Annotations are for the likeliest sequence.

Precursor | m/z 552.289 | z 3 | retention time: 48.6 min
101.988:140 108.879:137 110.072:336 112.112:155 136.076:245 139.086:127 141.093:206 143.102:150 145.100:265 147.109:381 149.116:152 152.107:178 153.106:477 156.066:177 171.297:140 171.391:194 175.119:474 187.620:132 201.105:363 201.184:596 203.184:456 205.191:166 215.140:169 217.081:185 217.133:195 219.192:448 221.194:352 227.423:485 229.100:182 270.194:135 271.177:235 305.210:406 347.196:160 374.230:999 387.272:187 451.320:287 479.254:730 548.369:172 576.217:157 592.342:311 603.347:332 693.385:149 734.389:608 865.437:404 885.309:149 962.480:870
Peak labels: [(175.119, "y1"), (387.272, "y3"), (603.347, "y5"), (734.389, "y6"), (865.437, "y7"), (962.480, "y8"), (479.254, "b1"), (592.342, "b2"), (693.385, "b3"), (270.194, "y2-H2O"), (271.177, "y2-NH3"), (576.217, "PMMSE internal")]
Top hit: [iTRAQ8plex]-C[Propionamide]LTPMMSEVIR, fairly high, 90%
Molecular formula: C63[13C]7H123N18[15N]O20S3
Calculated mass: 1653.8559 Da
Explained intensity: 33%
Cleavages seen: 8 of 10

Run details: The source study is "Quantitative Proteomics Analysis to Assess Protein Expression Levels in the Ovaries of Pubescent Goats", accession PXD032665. Sample from Capra hircus. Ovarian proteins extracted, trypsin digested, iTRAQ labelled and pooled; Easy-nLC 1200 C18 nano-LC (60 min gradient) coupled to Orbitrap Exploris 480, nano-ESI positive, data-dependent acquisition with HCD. Sample details: strain: Anhui white goat; material: ovary; itraq mix: prepubertal and pubertal ovaries. The peptides come from proteins digested with trypsin.